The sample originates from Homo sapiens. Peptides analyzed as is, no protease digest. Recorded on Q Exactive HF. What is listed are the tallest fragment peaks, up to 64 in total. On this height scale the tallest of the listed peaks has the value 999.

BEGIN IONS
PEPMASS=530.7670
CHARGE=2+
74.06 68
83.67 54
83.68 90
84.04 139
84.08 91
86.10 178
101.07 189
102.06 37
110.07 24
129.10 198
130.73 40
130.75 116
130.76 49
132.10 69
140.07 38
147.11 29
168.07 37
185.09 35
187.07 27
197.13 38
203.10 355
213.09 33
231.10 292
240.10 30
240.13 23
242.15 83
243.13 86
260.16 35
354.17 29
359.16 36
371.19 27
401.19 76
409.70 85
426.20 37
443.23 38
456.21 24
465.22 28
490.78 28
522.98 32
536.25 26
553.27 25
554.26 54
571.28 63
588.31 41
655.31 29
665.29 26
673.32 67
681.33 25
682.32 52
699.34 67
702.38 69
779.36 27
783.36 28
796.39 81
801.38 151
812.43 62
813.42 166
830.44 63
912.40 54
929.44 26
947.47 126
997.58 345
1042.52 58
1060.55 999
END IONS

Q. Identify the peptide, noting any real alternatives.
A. TEQKGEQQI [firm, 99%]

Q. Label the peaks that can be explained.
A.
a(2)	203.10
b(2)	231.10
imm. Q	101.07
imm. L/I	86.10
y(7)-NH3	813.42
b(7)	801.38
imm. E-H2O	84.04
imm. K-NH3	84.08
y(2)-NH3	243.13
y(2)-H2O	242.15
b(7)^2	401.19
y(6)	702.38
y(1)	132.10
a(1)	74.06
b(6)	673.32
y(7)	830.44
y(7)-H2O	812.43
b(8)-NH3	912.40
internal-EQKG	443.23
imm. E	102.06
b(3)	359.16
y(2)	260.16
b(2)-H2O	213.09
b(6)-H2O	655.31
b(7)-H2O	783.36
b(8)^2	465.22
y(3)-NH3	371.19
b(8)	929.44
b(8)-H2O^2	456.21

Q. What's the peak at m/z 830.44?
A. m/z 830.44 is due to y(7), that is, the last 7 residues (QKGEQQI), charge 1+.

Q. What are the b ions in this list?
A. b2, b3, b6, b7 and b8.

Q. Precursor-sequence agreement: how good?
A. The error is -0.2 ppm relative to the theoretical m/z of 530.7671.